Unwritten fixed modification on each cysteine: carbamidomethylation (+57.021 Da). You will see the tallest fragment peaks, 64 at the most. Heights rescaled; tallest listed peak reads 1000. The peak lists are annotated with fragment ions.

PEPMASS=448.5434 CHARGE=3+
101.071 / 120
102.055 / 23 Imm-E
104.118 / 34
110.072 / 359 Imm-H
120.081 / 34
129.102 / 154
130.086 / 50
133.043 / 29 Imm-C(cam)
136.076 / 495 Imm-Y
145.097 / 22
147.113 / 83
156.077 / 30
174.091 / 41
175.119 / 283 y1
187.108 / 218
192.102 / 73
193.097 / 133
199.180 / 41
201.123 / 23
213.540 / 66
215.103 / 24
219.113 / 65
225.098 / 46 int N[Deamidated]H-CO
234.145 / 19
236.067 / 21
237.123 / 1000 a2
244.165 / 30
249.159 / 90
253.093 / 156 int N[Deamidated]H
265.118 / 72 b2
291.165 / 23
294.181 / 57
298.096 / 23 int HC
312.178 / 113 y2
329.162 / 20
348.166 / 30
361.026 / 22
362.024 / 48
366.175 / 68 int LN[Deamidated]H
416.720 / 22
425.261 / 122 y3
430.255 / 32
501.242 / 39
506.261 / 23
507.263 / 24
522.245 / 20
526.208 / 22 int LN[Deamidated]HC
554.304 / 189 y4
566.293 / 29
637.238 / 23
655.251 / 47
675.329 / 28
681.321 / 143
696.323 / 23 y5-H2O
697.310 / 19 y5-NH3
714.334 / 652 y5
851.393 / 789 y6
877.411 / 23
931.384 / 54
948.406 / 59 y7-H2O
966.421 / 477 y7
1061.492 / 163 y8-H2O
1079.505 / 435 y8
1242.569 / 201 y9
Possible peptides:
* TYLN[Deamidated]HCELHR [confident]
Chemical formula: C57H86N18O18S
Precursor error: -0.3 ppm
Intensity explained: 74%
Bond coverage: 9 of 9
Residues the ladder does not order: none

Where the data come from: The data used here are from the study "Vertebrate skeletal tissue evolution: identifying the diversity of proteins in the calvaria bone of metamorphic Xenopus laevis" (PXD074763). Taxon: Xenopus laevis. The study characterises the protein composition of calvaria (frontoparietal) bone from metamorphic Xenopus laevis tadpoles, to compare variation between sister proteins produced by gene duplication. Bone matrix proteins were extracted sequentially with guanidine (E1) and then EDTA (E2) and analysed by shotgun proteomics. Recorded for this sample: material: calvaria bone (frontoparietal); time: stage NF60 (metamorphic tadpole). Proteins were subjected to digestion with trypsin. Mass spectrometer: Q Exactive HF-X. The software merged each recognised isotope cluster into one peak at charge 1.